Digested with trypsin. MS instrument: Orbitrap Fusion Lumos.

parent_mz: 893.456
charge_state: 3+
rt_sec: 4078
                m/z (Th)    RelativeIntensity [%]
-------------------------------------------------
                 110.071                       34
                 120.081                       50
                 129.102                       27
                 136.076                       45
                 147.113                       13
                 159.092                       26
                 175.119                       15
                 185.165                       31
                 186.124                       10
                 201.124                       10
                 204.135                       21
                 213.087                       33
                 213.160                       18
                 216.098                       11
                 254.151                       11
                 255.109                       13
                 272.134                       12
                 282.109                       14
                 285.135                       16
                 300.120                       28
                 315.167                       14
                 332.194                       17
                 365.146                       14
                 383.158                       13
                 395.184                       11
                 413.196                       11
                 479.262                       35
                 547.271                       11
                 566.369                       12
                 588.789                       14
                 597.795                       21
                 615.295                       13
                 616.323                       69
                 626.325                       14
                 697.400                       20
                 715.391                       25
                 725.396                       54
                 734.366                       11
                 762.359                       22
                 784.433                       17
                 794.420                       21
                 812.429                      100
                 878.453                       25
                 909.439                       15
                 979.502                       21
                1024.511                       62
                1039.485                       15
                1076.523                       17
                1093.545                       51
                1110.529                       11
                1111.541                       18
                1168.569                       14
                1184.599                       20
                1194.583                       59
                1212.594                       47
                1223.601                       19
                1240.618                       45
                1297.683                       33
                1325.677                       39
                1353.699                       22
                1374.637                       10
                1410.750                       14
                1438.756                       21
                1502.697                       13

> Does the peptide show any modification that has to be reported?
No.

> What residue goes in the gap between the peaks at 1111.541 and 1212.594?
The separation is 101.053, consistent with threonine (T) at residue mass 101.048.

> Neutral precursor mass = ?
It is 2677.346 Da, since (m/z − 1.00728) × 3 gives that value.

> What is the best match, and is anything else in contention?
  DRPLSGVSPDSTLLFNTYVHFQGK [high, 99%]

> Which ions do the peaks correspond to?
147.113 is y1 | 204.135 is y2 | 332.194 is y3 | 479.262 is y4 | 616.323 is y5 | 715.391 is y6 | 878.453 is y7 | 979.502 is y8 | 1093.545 is y9 | 547.271 is y9++ | 1240.618 is y10 | 1353.699 is y11 | 272.134 is b2 | 626.325 is b6 | 725.396 is b7 | 812.429 is b8 | 1024.511 is b10 | 1111.541 is b11 | 1212.594 is b12 | 1325.677 is b13 | 1438.756 is b14 | 129.102 is y1-H2O | 186.124 is y2-H2O | 315.167 is y3-NH3 | 1076.523 is y9-NH3 | 255.109 is b2-NH3 | 794.420 is b8-H2O | 1194.583 is b12-H2O | 597.795 is b12-H2O++ | 697.400 is a7 | 784.433 is a8 | 1184.599 is a12 | 1297.683 is a13 | 201.124 is int. LS | 213.087 is int. PD | 216.098 is int. NT | 282.109 is int. SPD-H2O | 285.135 is int. HF | 300.120 is int. SPD | 413.196 is int. HFQ | 110.071 is immonium H | 120.081 is immonium F | 136.076 is immonium Y

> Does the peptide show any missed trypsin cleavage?
It has none.